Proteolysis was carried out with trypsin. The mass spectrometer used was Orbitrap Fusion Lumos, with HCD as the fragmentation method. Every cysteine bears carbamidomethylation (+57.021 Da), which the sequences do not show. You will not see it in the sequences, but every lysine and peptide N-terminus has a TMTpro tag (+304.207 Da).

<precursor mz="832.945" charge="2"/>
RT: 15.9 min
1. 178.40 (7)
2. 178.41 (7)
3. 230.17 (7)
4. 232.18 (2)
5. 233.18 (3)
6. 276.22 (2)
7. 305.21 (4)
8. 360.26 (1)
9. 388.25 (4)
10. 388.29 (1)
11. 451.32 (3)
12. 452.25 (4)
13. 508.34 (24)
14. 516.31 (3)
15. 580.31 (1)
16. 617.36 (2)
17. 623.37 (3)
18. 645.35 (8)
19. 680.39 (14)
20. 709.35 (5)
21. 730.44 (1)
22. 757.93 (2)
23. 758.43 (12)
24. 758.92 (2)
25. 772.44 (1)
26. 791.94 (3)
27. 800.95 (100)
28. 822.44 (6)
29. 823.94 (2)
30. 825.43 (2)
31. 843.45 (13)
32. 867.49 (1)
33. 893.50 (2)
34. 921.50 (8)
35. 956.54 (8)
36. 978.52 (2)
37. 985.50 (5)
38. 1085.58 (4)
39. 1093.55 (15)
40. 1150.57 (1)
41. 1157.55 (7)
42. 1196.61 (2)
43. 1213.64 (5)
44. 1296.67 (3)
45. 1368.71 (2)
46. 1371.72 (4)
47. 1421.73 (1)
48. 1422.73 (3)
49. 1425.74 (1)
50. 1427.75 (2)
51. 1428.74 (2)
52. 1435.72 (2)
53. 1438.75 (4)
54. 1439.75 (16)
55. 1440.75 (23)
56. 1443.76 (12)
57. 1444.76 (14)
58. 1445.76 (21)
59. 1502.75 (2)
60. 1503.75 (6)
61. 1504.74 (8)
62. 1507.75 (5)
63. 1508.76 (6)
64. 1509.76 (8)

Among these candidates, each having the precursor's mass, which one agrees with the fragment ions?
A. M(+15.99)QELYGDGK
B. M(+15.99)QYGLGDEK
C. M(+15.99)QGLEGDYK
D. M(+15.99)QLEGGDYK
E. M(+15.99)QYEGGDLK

A, which is M(+15.99)QELYGDGK. Matched b and y ion counts: 14 for A, 5 for B, 5 for C, 7 for D and 5 for E.

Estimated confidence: 99%
Peak labels:
mz,ion
305.21,intact tag
451.32,y(1)
452.25,b(1)
508.34,y(2)
516.31,b(2)-CH4SO
580.31,b(2)
623.37,y(3)
645.35,b(3)-CH4SO
680.39,y(4)
709.35,b(3)
800.95,parent-CH4SO²⁺
822.44,b(4)
823.94,parent-H2O²⁺
843.45,y(5)
921.50,b(5)-CH4SO
956.54,y(6)
978.52,b(6)-CH4SO
985.50,b(5)
1085.58,y(7)
1093.55,b(7)-CH4SO
1150.57,b(8)-CH4SO
1157.55,b(7)
1196.61,y(8)-NH3
1213.64,y(8)